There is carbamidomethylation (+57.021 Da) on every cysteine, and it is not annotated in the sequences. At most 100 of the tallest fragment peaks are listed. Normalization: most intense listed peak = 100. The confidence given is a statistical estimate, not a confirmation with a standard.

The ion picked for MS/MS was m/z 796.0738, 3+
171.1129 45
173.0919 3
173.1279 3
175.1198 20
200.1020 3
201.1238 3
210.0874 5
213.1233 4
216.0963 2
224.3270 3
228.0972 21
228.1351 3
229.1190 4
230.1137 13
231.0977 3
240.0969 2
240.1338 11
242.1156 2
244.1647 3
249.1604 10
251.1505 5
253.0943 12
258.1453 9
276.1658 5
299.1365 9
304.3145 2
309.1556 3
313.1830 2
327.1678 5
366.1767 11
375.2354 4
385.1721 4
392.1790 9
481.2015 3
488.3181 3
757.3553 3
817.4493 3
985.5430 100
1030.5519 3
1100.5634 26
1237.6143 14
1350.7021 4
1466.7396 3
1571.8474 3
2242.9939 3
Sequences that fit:
1. VASSATQYIDLHDPATNNLVTR, 99%
Elemental formula: C102H164N30O36 | Monoisotopic mass: 2385.1925 Da | Intensity explained: 79% | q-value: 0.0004 | Protein: methylmalonate-semialdehyde dehydrogenase (CoA acylating) (SMACR_04851, A0A8S8ZY10) | Protein positions: 100-121 | Protein's organism: Sordaria macrospora | Neutral mass: 2385.200 Da | Stretches of unproven order: V1-A2, S4-D10, P14-A15, T16-N18
Peak labels: y1 = 175.1198, y2 = 276.1658, y3 = 375.2354, y4 = 488.3181, y7 = 817.4493, y9 = 985.5430, y10 = 1100.5634, y11 = 1237.6143, y12 = 1350.7021, b2 = 171.1129, b3 = 258.1453, b3-H2O = 240.1338, b4-H2O = 327.1678, int. AT = 173.0919, int. VT-CO = 173.1279, int. VT = 201.1238, int. TN = 216.0963, int. NL = 228.1351, int. ID = 229.1190, int. TQ = 230.1137, int. LH = 251.1505, int. HD = 253.0943, int. DLH = 366.1767, int. DPAT = 385.1721, int. YID = 392.1790, int. DLHD = 481.2015

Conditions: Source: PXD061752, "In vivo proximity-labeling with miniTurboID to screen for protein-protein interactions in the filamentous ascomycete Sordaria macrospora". In terms of species, the sample is from Sordaria macrospora. Conditions of this sample: material: mycelium, biotin affinity-enriched proteins; medium: Biomalt maize medium. Peptides were generated by digestion with trypsin. Data acquired on Q Exactive HF. Note that fragments of known charge are reported as if singly charged.